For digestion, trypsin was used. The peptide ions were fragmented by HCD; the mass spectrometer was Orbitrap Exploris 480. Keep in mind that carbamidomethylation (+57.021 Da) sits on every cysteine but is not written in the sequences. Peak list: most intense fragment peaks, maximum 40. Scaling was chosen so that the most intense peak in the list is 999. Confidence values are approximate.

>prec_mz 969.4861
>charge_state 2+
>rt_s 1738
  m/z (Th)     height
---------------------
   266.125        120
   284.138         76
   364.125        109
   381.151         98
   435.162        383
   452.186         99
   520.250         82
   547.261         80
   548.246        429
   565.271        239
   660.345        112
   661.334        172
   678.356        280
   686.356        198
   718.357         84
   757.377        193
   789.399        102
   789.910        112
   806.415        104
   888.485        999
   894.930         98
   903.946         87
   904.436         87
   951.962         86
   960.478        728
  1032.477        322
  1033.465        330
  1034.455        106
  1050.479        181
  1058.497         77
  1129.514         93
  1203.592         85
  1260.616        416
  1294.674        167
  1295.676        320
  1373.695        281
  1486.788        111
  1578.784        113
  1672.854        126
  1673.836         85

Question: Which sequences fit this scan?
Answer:
1) QHDALLGAEDPKLSEMAL 0.99

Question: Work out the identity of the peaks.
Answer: 888.49: y8, 1203.59: y11, 1260.62: y12, 1373.70: y13, 1486.79: y14, 1672.85: y16, 266.13: b2, 381.15: b3, 452.19: b4, 565.27: b5, 678.36: b6, 806.42: b8, 1050.48: b10, 903.95: b17^2+, 364.13: b3-17, 435.16: b4-17, 547.26: b5-18, 548.25: b5-17, 660.35: b6-18, 661.33: b6-17, 718.36: b7-17, 1032.48: b10-18, 1033.47: b10-17, 1129.51: b11-18, 686.36: b13-17^2+, 894.93: b17-18^2+, 960.48: precursor-18^2+